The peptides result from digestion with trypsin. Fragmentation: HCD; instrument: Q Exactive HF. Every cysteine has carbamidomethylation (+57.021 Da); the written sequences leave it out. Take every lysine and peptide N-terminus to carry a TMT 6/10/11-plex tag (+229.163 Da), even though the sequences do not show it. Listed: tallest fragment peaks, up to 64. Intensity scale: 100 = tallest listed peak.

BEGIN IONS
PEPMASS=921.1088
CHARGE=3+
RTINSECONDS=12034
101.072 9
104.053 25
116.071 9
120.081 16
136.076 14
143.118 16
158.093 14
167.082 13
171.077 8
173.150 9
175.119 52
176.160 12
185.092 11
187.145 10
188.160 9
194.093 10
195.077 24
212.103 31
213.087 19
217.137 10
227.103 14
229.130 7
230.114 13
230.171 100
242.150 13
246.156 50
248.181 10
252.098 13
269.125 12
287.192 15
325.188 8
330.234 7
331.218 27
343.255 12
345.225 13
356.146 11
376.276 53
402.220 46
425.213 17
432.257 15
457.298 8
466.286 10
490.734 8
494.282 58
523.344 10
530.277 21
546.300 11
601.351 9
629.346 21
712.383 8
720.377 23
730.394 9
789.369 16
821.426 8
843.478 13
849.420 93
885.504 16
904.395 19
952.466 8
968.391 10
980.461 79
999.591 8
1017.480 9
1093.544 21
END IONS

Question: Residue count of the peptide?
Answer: 22 residues long.

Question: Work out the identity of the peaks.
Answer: y1 at 175.119, y2 at 246.156, y3 at 345.225, y4 at 432.257, y5 at 546.300, y8 at 968.391, b1 at 331.218, b2 at 494.282, b4 at 720.377, b5 at 849.420, b6 at 980.461, b7 at 1093.544, y1-17 at 158.093, y2-17 at 229.130, y7-64 at 789.369, y8-64 at 904.395, y9-64 at 1017.480, a2 at 466.286, a5 at 821.426, a6 at 952.466, internal QT-18 at 212.103, internal PE at 227.103, internal QT at 230.114, internal IQ at 242.150, internal PEE at 356.146, immonium Q at 101.072, immonium M at 104.053, immonium Y at 136.076, whole tag at 230.171

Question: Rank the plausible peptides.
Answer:
  TYPEEMIQTGISTIDCM(+15.99)NSVAR	confident

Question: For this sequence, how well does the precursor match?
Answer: Computed m/z 921.1063, giving +2.7 ppm error.